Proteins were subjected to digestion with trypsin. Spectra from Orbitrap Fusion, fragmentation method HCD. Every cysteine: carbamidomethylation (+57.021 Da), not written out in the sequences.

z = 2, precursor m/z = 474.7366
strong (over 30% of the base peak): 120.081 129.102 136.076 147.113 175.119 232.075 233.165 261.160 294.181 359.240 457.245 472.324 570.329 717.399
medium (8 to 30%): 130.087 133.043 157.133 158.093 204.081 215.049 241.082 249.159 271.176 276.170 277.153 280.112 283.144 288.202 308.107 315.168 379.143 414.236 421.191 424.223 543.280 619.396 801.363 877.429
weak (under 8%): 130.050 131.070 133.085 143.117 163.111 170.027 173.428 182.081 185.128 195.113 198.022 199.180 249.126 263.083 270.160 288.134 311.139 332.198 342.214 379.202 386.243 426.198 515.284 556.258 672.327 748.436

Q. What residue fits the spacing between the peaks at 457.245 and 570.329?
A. Observed 113.084, residue mass 113.084, matched to leucine or isoleucine (L/I).

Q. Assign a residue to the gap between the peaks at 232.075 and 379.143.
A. The interval measures 147.068 and matches phenylalanine (F), residue mass 147.068.

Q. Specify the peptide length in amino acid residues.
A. It contains 7 residues.

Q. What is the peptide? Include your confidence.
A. ACFLYFK (99%)

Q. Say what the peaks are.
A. 120.081 [Imm-F], 129.102 [y1-18], 130.087 [y1-17], 133.043 [Imm-C(cam)], 136.076 [Imm-Y], 147.113 [y1], 204.081 [a2], 232.075 [b2], 233.165 [int. FL-28], 261.160 [int. FL], 276.170 [y2-18], 277.153 [y2-17], 280.112 [int. CF-28], 283.144 [int. YF-28], 294.181 [y2], 308.107 [int. CF], 311.139 [int. YF], 379.143 [b3], 421.191 [int. CFL], 424.223 [int. FLY], 457.245 [y3], 570.329 [y4], 717.399 [y5], 877.429 [y6]
Looks chimeric with: KADVEEEFLALR (3+, m/z 473.92): 175.119 [y1], 288.202 [y2], 315.168 [b3], 359.240 [y3], 414.236 [b4], 472.324 [y4], 543.280 [b5], 619.396 [y5], 748.436 [y6], 801.363 [b7]